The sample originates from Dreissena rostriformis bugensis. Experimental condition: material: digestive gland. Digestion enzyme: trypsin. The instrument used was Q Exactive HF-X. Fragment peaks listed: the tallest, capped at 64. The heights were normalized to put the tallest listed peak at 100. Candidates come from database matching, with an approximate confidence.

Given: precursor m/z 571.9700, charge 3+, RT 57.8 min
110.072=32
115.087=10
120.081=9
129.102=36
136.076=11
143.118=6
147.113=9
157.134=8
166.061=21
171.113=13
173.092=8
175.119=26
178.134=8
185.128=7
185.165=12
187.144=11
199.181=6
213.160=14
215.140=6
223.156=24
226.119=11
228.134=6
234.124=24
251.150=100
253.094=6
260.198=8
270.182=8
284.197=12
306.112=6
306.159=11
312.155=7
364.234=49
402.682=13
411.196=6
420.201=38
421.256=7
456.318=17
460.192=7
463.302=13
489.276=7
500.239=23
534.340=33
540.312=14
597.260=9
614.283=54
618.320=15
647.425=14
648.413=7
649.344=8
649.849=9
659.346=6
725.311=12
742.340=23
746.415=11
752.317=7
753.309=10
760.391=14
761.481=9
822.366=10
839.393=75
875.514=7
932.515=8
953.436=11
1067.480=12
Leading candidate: LHLVALNNPQNGHMR (near certain)
Chemical formula: C73H120N26O20S | Theoretical neutral mass: 1712.8893 Da | Precursor error: -0.7 ppm | Bonds covered: 12 of 14 | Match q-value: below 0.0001 | Neutral mass: 1712.888 Da | Order not shown by the fragments: L1-H2, G12-H13
Fragment matches:
- y1+, 175.119
- y2+, 306.159
- y4+, 500.239
- y5+, 614.283
- y6+, 742.340
- y7+, 839.393
- y7++, 420.201
- y8+, 953.436
- y9+, 1067.480
- b2+, 251.150
- b3+, 364.234
- b4+, 463.302
- b5+, 534.340
- b6+, 647.425
- b8+, 875.514
- y5-NH3+, 597.260
- y6-NH3+, 725.311
- y7-NH3+, 822.366
- a2+, 223.156
- internal VA-CO, 143.118
- internal AL-CO, 157.134
- internal VA, 171.113
- internal AL, 185.128
- internal LV-CO, 185.165
- internal LV, 213.160
- internal PQ, 226.119
- internal LN, 228.134
- internal LVA, 284.197
- internal HLVA, 421.256
- Imm-H, 110.072